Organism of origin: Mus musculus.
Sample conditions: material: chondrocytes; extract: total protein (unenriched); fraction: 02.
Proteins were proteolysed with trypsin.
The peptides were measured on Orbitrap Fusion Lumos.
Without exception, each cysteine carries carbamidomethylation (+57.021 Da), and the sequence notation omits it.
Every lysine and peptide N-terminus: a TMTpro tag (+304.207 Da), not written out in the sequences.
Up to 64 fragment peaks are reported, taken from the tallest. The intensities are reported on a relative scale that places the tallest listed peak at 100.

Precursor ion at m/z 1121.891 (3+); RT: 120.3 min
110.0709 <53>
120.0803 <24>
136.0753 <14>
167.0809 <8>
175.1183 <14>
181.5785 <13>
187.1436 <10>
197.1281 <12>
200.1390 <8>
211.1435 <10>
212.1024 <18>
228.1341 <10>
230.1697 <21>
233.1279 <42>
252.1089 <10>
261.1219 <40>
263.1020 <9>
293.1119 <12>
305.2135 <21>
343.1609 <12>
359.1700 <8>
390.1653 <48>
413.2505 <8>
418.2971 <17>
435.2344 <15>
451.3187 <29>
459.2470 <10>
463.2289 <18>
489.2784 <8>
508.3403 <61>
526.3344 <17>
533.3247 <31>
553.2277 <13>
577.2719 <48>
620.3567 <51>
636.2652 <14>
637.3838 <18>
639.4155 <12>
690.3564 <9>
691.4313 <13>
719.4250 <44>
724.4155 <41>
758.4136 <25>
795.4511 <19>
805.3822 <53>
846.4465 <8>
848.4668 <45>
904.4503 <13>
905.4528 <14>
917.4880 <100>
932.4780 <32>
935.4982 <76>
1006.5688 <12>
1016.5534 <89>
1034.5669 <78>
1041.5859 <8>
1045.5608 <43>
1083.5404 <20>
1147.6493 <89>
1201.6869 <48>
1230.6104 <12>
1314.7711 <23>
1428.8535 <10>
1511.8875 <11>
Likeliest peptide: LDSVESVLPYEYTAFDFCQASEGK
Certainty: 99%
Competing matches: -
PTMs: only the fixed ones
Chemical formula: C139[13C]14H229N29[15N]4O49S
Backbone bonds with an ion: 15 of 23
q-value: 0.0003
Protein match: Transmembrane 9 superfamily member 2 (Tm9sf2, P58021)
Residues: 66-89
Fragment matches:
110.0709 <53> n/a
120.0803 <24> F immonium
136.0753 <14> Y immonium
167.0809 <8> n/a
175.1183 <14> n/a
181.5785 <13> n/a
187.1436 <10> n/a
197.1281 <12> n/a
200.1390 <8> n/a
211.1435 <10> int LP
212.1024 <18> n/a
228.1341 <10> n/a
230.1697 <21> n/a
233.1279 <42> int PY-CO
252.1089 <10> n/a
261.1219 <40> int PY
263.1020 <9> int FD
293.1119 <12> int YE
305.2135 <21> intact tag
343.1609 <12> n/a
359.1700 <8> n/a
390.1653 <48> int PYE
413.2505 <8> n/a
418.2971 <17> b1
435.2344 <15> n/a
451.3187 <29> y1
459.2470 <10> n/a
463.2289 <18> n/a
489.2784 <8> n/a
508.3403 <61> y2
526.3344 <17> n/a
533.3247 <31> b2
553.2277 <13> int PYEY
577.2719 <48> n/a
620.3567 <51> b3
636.2652 <14> n/a
637.3838 <18> y3
639.4155 <12> n/a
690.3564 <9> n/a
691.4313 <13> a4
719.4250 <44> b4
724.4155 <41> y4
758.4136 <25> n/a
795.4511 <19> y5
805.3822 <53> n/a
846.4465 <8> n/a
848.4668 <45> b5
904.4503 <13> n/a
905.4528 <14> n/a
917.4880 <100> b6-H2O
932.4780 <32> n/a
935.4982 <76> b6
1006.5688 <12> a7
1016.5534 <89> b7-H2O
1034.5669 <78> b7
1041.5859 <8> n/a
1045.5608 <43> n/a
1083.5404 <20> y7
1147.6493 <89> b8
1201.6869 <48> n/a
1230.6104 <12> y8
1314.7711 <23> n/a
1428.8535 <10> n/a
1511.8875 <11> n/a